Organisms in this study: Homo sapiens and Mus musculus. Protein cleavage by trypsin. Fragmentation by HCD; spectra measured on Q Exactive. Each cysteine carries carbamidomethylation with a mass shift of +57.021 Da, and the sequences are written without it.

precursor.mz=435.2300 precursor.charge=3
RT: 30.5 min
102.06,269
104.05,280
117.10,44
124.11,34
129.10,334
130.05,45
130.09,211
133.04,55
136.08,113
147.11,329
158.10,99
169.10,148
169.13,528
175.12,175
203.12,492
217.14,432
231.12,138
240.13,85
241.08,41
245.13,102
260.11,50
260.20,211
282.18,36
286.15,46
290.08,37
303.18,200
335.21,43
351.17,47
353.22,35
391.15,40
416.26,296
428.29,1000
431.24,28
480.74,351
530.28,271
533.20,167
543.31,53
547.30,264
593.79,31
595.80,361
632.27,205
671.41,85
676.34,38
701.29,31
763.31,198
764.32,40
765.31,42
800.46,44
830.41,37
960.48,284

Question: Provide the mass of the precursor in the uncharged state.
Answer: 1302.668 Da, obtained as 3 × (m/z − 1.00728).

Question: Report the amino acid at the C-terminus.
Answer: K, that is, lysine.

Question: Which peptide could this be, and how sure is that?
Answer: IMVCEKDPALK
Match probability: 0.99
Not ruled out: n/a

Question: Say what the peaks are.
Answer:
immonium E	102.06
immonium M	104.05
y1-H2O	129.10
y1-NH3	130.09
immonium C(cam)	133.04
y1	147.11
internal PA	169.10
internal MV-CO	203.12
a2	217.14
internal MV	231.12
b2	245.13
internal VC	260.11
y2	260.20
internal PAL	282.18
internal CE	290.08
internal MVC	391.15
y4	428.29
y8++	480.74
y9++	530.28
internal CEKD	533.20
y5	543.31
y10++	595.80
y6	671.41
y8	960.48

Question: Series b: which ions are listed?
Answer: b2.

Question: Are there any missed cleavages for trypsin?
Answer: Yes; the enzyme missed 1, after K6.